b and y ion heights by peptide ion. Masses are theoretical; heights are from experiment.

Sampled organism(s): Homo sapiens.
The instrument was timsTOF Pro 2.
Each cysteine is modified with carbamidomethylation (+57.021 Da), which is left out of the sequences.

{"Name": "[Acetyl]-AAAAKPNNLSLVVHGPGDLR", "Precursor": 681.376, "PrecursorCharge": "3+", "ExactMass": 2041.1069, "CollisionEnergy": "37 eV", "ions": [[256.129, 35, "b_3"], [288.203, 33, "y_2"], [327.166, 16, "b_4"], [376.196, 38, "y_7^2"], [390.704, 43, "b_8^2"], [425.730, 25, "y_8^2"], [447.246, 24, "b_9^2"], [455.261, 20, "b_5"], [460.251, 8, "y_4"], [475.264, 17, "y_9^2"], [490.762, 24, "b_10^2"], [531.806, 22, "y_10^2"], [547.304, 14, "b_11^2"], [552.314, 17, "b_6"], [557.304, 70, "y_5"], [575.322, 16, "y_11^2"], [596.838, 12, "b_12^2"], [614.326, 86, "y_6"], [666.357, 17, "b_7"], [688.886, 20, "y_13^2"], [714.902, 21, "b_14^2"], [743.412, 24, "b_15^2"], [745.907, 2, "y_14^2"], [751.385, 93, "y_7"], [780.400, 28, "b_8"], [791.939, 18, "b_16^2"], [794.434, 100, "y_15^2"], [820.449, 18, "b_17^2"], [850.453, 47, "y_8"], [858.481, 32, "y_16^2"], [877.963, 37, "b_18^2"], [893.484, 28, "b_9"], [894.000, 14, "y_17^2"], [929.518, 23, "y_18^2"], [934.505, 18, "b_19^2"], [949.521, 25, "y_9"], [965.037, 12, "y_19^2"], [980.516, 13, "b_10"], [1062.605, 17, "y_10"], [1093.600, 2, "b_11"], [1149.637, 17, "y_11"], [1192.668, 8, "b_12"], [1262.722, 10, "y_12"], [1291.737, 10, "b_13"], [1428.796, 10, "b_14"]]}

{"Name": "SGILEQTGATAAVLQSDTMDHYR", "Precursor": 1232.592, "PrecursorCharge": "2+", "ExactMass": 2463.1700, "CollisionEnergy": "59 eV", "ions": [[500.271, 49, "b_5"], [590.268, 78, "y_4"], [628.330, 28, "b_6"], [729.378, 61, "b_7"], [786.399, 12, "b_8"], [822.356, 83, "y_6"], [857.436, 51, "b_9"], [958.484, 88, "b_10"], [1024.415, 100, "y_8"], [1199.627, 81, "b_13"], [1265.558, 58, "y_10"], [1364.626, 97, "y_11"]]}

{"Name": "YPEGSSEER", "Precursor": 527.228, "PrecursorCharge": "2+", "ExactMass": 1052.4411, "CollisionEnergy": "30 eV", "ions": [[390.166, 58, "b_3"], [520.236, 48, "y_4"], [607.268, 17, "y_5"], [664.290, 89, "y_6"], [793.332, 100, "y_7"], [879.337, 6, "b_8"], [890.385, 74, "y_8"]]}

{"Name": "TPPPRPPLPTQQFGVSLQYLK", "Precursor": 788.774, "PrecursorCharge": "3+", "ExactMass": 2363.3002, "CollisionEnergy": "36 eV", "ions": [[423.260, 26, "y_3"], [428.756, 38, "b_8^2"], [551.319, 46, "y_4"], [591.830, 34, "y_10^2"], [655.859, 25, "y_11^2"], [655.864, 49, "b_12^2"], [729.399, 31, "b_13^2"], [751.435, 25, "y_6"], [754.909, 52, "y_13^2"], [807.444, 34, "b_15^2"], [856.504, 23, "b_8"], [907.502, 19, "b_17^2"], [907.525, 20, "y_8"], [908.504, 32, "y_16^2"], [1035.081, 37, "y_18^2"], [1054.593, 47, "y_9"], [1054.604, 31, "b_10"], [1083.607, 100, "y_19^2"], [1109.605, 36, "b_20^2"], [1182.652, 35, "y_10"], [1182.663, 14, "b_11"], [1310.710, 18, "y_11"], [1310.722, 4, "b_12"]]}

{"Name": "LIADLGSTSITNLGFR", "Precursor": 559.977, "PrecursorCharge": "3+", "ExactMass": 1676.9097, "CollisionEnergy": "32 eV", "ions": [[379.209, 43, "y_3"], [413.239, 37, "b_4"], [492.293, 37, "y_4"], [526.324, 30, "b_5"], [606.336, 100, "y_5"], [670.377, 33, "b_7"], [707.383, 62, "y_6"], [820.468, 19, "y_7"], [907.500, 37, "y_8"], [1008.547, 36, "y_9"], [1152.601, 32, "y_11"]]}